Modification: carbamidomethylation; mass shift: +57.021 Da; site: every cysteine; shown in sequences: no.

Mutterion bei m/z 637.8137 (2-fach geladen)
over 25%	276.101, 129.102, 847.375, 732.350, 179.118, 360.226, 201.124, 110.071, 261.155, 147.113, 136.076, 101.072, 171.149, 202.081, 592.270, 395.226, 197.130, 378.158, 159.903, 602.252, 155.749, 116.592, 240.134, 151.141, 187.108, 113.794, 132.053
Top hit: LSNLDEDQVNK (very high, 99%)
Modified residues: none | Share of listed intensity explained: 38% | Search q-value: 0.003 | Precursor neutral mass: 1273.613 Da | Peptide ends: one end was not made by the enzyme | Stretches of unproven order: L1-S2, N3-L4, E6-Q8
Peak labels: 129.102 = y1-H2O; 847.375 = y7; 732.350 = y6; 360.226 = y3; 201.124 = b2; 261.155 = y2; 147.113 = y1; 101.072 = immonium Q

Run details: Cleaved with trypsin. Instrument: Q Exactive HF; fragmentation: HCD.